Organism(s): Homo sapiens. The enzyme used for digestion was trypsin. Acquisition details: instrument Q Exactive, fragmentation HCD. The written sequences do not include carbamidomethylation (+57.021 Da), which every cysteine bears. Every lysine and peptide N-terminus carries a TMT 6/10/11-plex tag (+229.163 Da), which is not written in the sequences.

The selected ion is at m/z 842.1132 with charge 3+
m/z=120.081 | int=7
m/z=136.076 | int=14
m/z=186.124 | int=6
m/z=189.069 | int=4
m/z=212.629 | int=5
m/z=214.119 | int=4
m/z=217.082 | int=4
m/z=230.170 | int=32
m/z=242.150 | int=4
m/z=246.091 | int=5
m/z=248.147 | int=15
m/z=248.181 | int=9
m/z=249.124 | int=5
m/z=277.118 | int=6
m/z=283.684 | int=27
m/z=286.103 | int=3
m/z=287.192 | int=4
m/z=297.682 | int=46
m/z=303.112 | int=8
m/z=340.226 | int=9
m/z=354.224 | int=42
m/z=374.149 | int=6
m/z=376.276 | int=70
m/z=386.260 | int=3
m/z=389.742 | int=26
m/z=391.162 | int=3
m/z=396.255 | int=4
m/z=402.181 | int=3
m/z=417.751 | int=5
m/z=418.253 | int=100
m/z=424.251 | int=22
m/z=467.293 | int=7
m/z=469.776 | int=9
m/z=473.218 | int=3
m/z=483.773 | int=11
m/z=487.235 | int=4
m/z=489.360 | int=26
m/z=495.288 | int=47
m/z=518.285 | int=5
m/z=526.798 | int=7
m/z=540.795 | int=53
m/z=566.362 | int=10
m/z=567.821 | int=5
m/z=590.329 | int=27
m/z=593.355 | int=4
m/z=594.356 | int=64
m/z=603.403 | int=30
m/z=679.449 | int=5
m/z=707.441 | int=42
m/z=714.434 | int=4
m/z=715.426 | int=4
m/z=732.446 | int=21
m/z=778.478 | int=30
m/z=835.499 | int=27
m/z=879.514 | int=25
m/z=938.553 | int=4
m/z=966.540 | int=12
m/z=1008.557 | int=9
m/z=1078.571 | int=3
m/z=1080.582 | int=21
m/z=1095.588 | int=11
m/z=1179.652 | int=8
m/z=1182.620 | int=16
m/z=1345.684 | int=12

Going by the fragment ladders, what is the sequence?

Precursor m/z = 842.1132, charge = 3+, neutral mass = 2523.318 Da.

y ions in order from the C-terminus, measured from water plus a proton (19.018):
y1 376.276: +357.258 = K(+229.16)
y2 489.360: +113.084 = L/I
y3 603.403: +114.043 = N
y4 732.446: +129.043 = E
y5 879.514: +147.068 = F
y6 1008.557: +129.043 = E
y7 1095.588: +87.031 = S
y8 1182.620: +87.032 = S
y9 1345.684: +163.064 = Y
Remainder from the last y ion to MH+: 1178.64 = a gap that this step does not resolve

With a proton (1.007) as the starting point, the b ladder from the N-terminus reads:
b1 287.192: +286.185 = G with the terminal +229.16
b2 424.251: +137.059 = H
b3 495.288: +71.037 = A
b4 594.356: +99.068 = V
b5 707.441: +113.085 = L/I
b6 778.478: +71.037 = A
b7 835.499: +57.021 = G
b8 966.540: +131.041 = M
b9 1080.582: +114.042 = N
b10 1179.652: +99.070 = V

The matching sequence is GHAVLAGMNVYSSEFENIK, which has a calculated mass of 2523.320 Da. Telling L from I takes more than these masses.

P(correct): 0.99
Interpreted peaks: immonium F = 120.081; immonium Y = 136.076; internal NV-CO = 186.124; internal GM = 189.069; b2(2+) = 212.629; internal NV = 214.119; internal SE = 217.082; whole tag = 230.170; internal LAG = 242.150; internal MN = 246.091; b3(2+) = 248.147; internal EF-CO = 249.124; internal EF = 277.118; b1 = 287.192; b4(2+) = 297.682; internal GMN = 303.112; b5(2+) = 354.224; internal AGMN = 374.149; y1 = 376.276; b6(2+) = 389.742; internal FEN = 391.162; a2 = 396.255; internal GMNV = 402.181; b7(2+) = 418.253; b2 = 424.251; a3 = 467.293; b8(2+) = 483.773; y2 = 489.360; b3 = 495.288; b9(2+) = 540.795; a4 = 566.362; b10(2+) = 590.329; b4 = 594.356; y3 = 603.403; a5 = 679.449; b5 = 707.441; y4-H2O = 714.434; y4-NH3 = 715.426; y4 = 732.446; b6 = 778.478; b7 = 835.499; y5 = 879.514; b8 = 966.540; y6 = 1008.557; y7-NH3 = 1078.571; b9 = 1080.582; y7 = 1095.588; b10 = 1179.652; y8 = 1182.620; y9 = 1345.684